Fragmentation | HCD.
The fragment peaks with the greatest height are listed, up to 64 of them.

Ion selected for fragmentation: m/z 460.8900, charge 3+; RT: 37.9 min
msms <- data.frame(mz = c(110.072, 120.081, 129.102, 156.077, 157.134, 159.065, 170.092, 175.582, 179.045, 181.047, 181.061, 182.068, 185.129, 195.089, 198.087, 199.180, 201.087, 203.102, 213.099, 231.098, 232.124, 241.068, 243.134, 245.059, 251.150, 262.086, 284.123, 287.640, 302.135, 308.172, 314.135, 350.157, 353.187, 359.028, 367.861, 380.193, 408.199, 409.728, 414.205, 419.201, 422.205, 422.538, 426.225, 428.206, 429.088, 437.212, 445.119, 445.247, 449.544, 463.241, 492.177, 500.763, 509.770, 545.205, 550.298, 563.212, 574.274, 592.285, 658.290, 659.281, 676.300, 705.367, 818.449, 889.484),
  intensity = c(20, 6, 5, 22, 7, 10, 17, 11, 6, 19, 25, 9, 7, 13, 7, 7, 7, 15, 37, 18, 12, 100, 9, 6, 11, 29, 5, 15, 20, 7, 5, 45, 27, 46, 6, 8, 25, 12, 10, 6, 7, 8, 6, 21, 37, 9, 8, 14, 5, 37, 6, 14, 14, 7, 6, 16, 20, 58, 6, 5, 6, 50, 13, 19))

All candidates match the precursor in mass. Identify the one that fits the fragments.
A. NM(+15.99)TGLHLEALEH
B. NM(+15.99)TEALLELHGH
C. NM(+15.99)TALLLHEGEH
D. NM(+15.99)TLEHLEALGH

Option B. Matched fragment ions of the b and y series: 3 for A, 18 for B, 3 for C and 5 for D.

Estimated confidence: very high
What each peak is: 156.077 y(1), 213.099 y(2), 350.157 y(3), 175.582 y(3)(2+), 463.241 y(4), 232.124 y(4)(2+), 592.285 y(5), 705.367 y(6), 353.187 y(6)(2+), 818.449 y(7), 409.728 y(7)(2+), 889.484 y(8), 445.247 y(8)(2+), 509.770 y(9)(2+), 262.086 b(2), 492.177 b(4), 563.212 b(5), 676.300 b(6), 195.089 y(2)-18, 574.274 y(5)-18, 287.640 y(5)-18(2+), 500.763 y(9)-18(2+), 198.087 b(2)-64, 245.059 b(2)-17, 545.205 b(5)-18, 658.290 b(6)-18, 157.134 internal AL-28, 185.129 internal AL, 201.087 internal EA, 203.102 internal TE-28, 231.098 internal TE, 243.134 internal LE, 251.150 internal LH, 284.123 internal TEA-18, 302.135 internal TEA, 308.172 internal LHG, 380.193 internal ELH, 437.212 internal ELHG, 110.072 imm(H)